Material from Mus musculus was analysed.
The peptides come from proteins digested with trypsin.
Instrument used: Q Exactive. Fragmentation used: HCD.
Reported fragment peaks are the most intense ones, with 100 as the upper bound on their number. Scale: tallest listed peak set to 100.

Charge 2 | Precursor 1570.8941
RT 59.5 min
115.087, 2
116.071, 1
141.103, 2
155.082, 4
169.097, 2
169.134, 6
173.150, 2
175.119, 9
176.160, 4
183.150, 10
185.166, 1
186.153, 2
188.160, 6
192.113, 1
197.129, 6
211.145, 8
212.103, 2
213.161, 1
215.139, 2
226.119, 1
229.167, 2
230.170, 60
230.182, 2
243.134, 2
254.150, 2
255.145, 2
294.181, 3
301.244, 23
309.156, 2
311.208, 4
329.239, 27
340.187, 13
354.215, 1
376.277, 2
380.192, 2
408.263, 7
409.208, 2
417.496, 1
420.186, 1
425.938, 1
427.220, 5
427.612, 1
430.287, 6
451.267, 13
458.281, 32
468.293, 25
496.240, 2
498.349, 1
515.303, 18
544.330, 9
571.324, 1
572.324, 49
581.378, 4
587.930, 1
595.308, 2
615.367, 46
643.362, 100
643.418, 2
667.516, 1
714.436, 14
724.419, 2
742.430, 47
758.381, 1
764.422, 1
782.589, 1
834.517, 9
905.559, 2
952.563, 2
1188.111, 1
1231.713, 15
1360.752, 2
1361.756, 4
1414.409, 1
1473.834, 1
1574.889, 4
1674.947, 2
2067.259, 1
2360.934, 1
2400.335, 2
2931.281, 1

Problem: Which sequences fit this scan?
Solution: [TMT6plex]-VEGGAVPLESSVLVTIEPAGTAPGVIPPVR - 99%

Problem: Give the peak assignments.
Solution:
* 643.362 = b5
* 230.170 = cleaved tag
* 572.324 = b4
* 742.430 = b6
* 615.367 = a5
* 458.281 = b2
* 329.239 = b1
* 468.293 = y4
* 301.244 = a1
* 515.303 = b3
* 1231.713 = y13
* 714.436 = a6
* 340.187 = internal PLE
* 451.267 = y4-17
* 183.150 = internal PL-28
* 175.119 = y1
* 834.517 = y8
* 544.330 = a4
* 211.145 = internal PL
* 169.134 = internal VP-28
* 197.129 = internal VP
* 430.287 = a2
* 427.220 = internal PLES
* 581.378 = y5
* 1574.889 = y16
* 155.082 = internal PG
* 294.181 = internal PPV
* 215.139 = internal TI
* 243.134 = internal LE
* 724.419 = b6-18
* 169.097 = internal PA
* 141.103 = internal PA-28
* 1360.752 = y14
* 905.559 = y9
* 952.563 = b8
* 254.150 = internal PGV
* 226.119 = internal PAG
* 354.215 = y3-17
* 185.166 = internal VL-28
* 1473.834 = y15
* 213.161 = internal VL

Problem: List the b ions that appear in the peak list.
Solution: b1, b2, b3, b4, b5, b6 and b8.

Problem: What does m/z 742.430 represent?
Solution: m/z 742.430: b6, the first 6 residues (VEGGAV), charge 1+.